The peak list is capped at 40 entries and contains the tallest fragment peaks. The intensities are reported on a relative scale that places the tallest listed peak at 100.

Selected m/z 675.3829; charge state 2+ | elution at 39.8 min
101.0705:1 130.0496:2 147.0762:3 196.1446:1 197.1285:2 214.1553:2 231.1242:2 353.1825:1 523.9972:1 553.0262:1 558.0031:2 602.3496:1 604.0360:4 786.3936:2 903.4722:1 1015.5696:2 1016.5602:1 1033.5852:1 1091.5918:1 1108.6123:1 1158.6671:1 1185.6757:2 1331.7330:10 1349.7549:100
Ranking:
1) QLQEGKHVIGLQ (0.90)
Chemical formula: C59H100N18O18
Calculated mass: 1348.7463 Da
Precursor error: +3.7 ppm
Intensity explained: 82%
Bonds covered: 3 of 11
From protein: Transgelin (TAGLN, Q01995)
Position in protein: 167-178
Residues the ladder does not order: Q1-L2, Q3-I9, G10-L11
Explained peaks: a1 101.0705; y1-NH3 130.0496; y1 147.0762; a2 214.1553; b3-NH3 353.1825; b11(2+) 602.3496; b8-NH3 903.4722; b9-H2O 1015.5696; b9-NH3 1016.5602; b9 1033.5852; y10-NH3 1091.5918; y10 1108.6123; b11-H2O 1185.6757; prec 1349.7549

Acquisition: Source species: Homo sapiens. Conditions of this sample: run type: fraction series; strain: SK-N-MC expressing HLA-A*02:01; material: cells; health: Ewing sarcoma; treatment: untreated; extract: HLA class I peptides (bb7.2 immunoprecipitation); fraction: 6. Peptides analyzed as is, no protease digest. Data were collected on Orbitrap Fusion.